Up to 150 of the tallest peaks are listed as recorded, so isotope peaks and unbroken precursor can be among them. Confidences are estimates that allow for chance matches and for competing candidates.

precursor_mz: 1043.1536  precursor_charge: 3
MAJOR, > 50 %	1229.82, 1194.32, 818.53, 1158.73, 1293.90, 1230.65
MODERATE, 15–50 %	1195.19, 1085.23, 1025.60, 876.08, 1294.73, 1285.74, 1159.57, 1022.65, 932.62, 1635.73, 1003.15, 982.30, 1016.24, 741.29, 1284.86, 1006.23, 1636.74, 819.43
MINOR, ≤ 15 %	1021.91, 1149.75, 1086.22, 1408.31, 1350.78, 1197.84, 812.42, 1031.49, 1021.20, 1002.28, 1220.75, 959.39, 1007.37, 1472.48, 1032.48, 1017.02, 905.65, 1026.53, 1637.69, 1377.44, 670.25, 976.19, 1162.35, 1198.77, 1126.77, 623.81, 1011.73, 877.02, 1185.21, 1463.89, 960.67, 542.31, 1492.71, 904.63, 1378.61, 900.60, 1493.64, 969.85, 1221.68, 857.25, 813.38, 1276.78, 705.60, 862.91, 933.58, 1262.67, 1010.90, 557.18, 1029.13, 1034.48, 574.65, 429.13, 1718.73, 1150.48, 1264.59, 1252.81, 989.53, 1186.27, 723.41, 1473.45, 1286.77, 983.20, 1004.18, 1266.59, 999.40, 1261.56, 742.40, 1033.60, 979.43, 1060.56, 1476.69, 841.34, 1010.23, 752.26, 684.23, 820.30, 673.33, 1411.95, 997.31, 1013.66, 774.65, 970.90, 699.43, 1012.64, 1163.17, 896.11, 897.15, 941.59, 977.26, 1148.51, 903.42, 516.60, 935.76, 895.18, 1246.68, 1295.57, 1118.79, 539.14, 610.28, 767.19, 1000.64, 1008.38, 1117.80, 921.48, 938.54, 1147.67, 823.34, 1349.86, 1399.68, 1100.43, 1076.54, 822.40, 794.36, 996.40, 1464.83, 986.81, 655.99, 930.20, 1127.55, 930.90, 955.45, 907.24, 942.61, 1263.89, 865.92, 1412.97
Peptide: AIEDIQAAM[+15.9949]TGM[+15.9949]LDPEYVDEETGKAEIR
Conf.: 99%
Theoretical neutral mass: 3126.4373 Da; Mass error: +0.5 ppm; Cleavages seen: 16 of 27; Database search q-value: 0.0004; Observed mass: 3126.439 Da; Order taken from the database: A1-I2, E3-D4, P15-E16, Y17-V18, D19-E20, E21-T22, G23-R28
Peak assignments: 429.13 -> b4, 542.31 -> b5, 670.25 -> b6, 673.33 -> y6, 741.29 -> b7, 742.40 -> b7+i, 812.42 -> b8, 813.38 -> b8+i, 818.53 -> y14^2, 876.08 -> y15^2, 903.42 -> y8, 932.62 -> y16^2 or b17-18^2, 959.39 -> b9, 1006.23 -> y17^2, 1025.60 -> y18-18^2, 1060.56 -> b10, 1085.23 -> y19^2, 1147.67 -> y10, 1149.75 -> y20-18^2, 1158.73 -> y20^2, 1194.32 -> y21^2, 1220.75 -> y22-18^2, 1229.82 -> y22^2, 1264.59 -> b12, 1293.90 -> y23^2, 1377.44 -> b13, 1378.61 -> b13+i, 1472.48 -> y26^2, 1492.71 -> b14, 1493.64 -> b14+i, 1635.73 -> y14, 1636.74 -> y14+i, 1718.73 -> b16

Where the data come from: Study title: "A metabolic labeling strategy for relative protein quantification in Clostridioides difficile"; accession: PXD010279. The sample is from Clostridioides difficile 630. Conditions of this sample: strain: 630Δerm; material: cells; extract: cytosolic protein fraction; medium: brain heart infusion (BHI) complex medium; time: early stationary phase; internal standard: 15N-labelled cells grown on 15N-CDCM. Cleaved with trypsin. MS/MS on LTQ Orbitrap Velos, fragmentation by CID. Expect fragment mass errors of up to 0.5 m/z.